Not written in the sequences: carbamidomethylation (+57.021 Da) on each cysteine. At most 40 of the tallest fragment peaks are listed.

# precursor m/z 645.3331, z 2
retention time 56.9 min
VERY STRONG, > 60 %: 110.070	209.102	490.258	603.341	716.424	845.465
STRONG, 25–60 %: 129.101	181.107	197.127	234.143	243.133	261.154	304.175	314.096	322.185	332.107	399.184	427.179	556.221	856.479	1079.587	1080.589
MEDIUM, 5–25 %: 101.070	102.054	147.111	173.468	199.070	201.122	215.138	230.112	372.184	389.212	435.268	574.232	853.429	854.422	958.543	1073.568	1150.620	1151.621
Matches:
* ESDLEIITQNK, 0.99
Molecular formula: C54H92N14O22 | Calculated mass: 1288.6511 Da | Bonds covered: 9 of 10 | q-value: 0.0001 | Organism: Labeo rohita | Neutral mass: 1288.652 Da | Stretches of unproven order: E1-S2
Annotated peaks: 147.111: y1, 261.154: y2, 389.212: y3, 490.258: y4, 603.341: y5, 716.424: y6, 845.465: y7, 958.543: y8, 1073.568: y9, 332.107: b3, 574.232: b5, 129.101: y1-H2O, 372.184: y3-NH3, 199.070: b2-H2O, 314.096: b3-H2O, 427.179: b4-H2O, 556.221: b5-H2O, 102.054: a1, 197.127: int. IT-H2O, 215.138: int. IT, 230.112: int. TQ, 243.133: int. LE, 101.070: Imm-Q
Likely also present: HALIIYDDLSK/2 at m/z 644.35, with 209.102: b2, 234.143: y2, 322.185: b3, 435.268: b4, 853.429: y7, 1079.587: y9, 1150.620: y10

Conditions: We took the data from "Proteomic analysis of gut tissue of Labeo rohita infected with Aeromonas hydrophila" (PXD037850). Sampled organism(s): Labeo rohita. Experimental condition: material: intestine tissue; treatment: vehicle (PBS injection); time: 48 hours post infection. The protease used was trypsin. Spectra from Orbitrap Fusion, fragmentation method HCD.